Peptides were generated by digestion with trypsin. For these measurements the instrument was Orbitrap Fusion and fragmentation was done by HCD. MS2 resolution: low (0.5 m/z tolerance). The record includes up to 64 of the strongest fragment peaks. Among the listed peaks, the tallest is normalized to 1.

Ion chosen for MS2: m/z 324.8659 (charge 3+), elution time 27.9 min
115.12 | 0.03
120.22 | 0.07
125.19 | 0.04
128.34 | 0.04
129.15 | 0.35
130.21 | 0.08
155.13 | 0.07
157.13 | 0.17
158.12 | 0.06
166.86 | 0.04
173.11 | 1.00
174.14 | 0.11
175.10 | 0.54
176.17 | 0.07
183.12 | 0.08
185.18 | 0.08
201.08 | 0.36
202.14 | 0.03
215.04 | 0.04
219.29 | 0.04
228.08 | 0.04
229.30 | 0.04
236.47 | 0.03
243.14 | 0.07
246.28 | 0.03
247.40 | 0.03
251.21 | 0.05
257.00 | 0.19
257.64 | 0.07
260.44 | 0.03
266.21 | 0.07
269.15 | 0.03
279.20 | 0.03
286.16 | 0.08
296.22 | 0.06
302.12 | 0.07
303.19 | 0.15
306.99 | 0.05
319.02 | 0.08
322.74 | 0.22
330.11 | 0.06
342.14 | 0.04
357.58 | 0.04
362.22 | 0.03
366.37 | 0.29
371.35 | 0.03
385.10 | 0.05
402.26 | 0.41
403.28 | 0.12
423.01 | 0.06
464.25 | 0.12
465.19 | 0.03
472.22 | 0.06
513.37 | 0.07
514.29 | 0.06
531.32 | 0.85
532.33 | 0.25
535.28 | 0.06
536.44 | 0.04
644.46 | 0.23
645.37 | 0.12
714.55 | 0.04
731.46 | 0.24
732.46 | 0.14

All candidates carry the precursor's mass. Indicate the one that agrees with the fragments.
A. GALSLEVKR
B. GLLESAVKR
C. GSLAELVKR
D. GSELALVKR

Pick A, GALSLEVKR. Match counts for b and y ions: 12 for A, 4 for B, 6 for C and 4 for D.

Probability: 0.99
Fragment assignments:
  175.10 y1
  303.19 y2
  402.26 y3
  531.32 y4
  266.21 y4 2+
  644.46 y5
  322.74 y5 2+
  731.46 y6
  366.37 y6 2+
  129.15 b2
  157.13 y1-H2O
  319.02 prec-H2O 3+
  403.28 y3 isotope
  532.33 y4 isotope
  645.37 y5 isotope
  732.46 y6 isotope